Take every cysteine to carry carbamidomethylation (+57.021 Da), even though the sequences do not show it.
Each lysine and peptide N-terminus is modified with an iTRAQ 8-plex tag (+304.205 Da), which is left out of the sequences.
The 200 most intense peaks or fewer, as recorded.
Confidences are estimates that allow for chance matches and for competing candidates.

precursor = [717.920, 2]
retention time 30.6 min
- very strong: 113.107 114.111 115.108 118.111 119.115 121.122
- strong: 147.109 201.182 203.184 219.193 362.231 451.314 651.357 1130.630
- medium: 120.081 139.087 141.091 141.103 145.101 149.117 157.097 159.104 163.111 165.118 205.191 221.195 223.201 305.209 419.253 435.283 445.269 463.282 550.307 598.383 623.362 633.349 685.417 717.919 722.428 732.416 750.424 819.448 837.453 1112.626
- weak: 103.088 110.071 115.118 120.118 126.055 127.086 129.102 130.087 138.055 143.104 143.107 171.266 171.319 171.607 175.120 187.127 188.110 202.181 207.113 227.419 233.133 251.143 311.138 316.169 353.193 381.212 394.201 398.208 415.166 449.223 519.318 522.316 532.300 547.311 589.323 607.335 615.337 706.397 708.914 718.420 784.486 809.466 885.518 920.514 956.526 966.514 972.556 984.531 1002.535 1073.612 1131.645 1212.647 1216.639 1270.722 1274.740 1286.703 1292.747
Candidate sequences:
1. GTSTVSFK: 0.99
Mods: only the fixed ones; Monoisotopic mass: 1433.8340 Da; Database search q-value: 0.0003
Assigned peaks: 113.107 = reporter ion, 114.111 = reporter ion, 115.108 = reporter ion, 115.118 = reporter ion, 118.111 = reporter ion, 119.115 = reporter ion, 120.118 = reporter ion, 121.122 = reporter ion, 305.209 = cleaved tag, 362.231 = b1, 435.283 = a2, 445.269 = b2-H2O, 451.314 = y1, 463.282 = b2, 522.316 = a3, 532.300 = b3-H2O, 550.307 = b3, 598.383 = y2, 623.362 = a4, 633.349 = b4-H2O, 651.357 = b4, 685.417 = y3, 708.914 = parent-H2O^2, 717.919 = parent^2, 718.420 = parent^2 M+1, 722.428 = a5, 732.416 = b5-H2O, 750.424 = b5, 784.486 = y4, 809.466 = a6, 819.448 = b6-H2O, 837.453 = b6, 885.518 = y5, 956.526 = a7, 966.514 = b7-H2O, 972.556 = y6, 984.531 = b7, 1073.612 = y7

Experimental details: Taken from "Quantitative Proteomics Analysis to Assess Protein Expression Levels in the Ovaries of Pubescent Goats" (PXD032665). The biological material was derived from Capra hircus. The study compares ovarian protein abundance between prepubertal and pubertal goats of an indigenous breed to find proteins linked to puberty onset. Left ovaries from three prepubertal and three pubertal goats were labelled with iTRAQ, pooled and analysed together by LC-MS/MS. Digestion enzyme: trypsin. Data were collected on Q Exactive HF.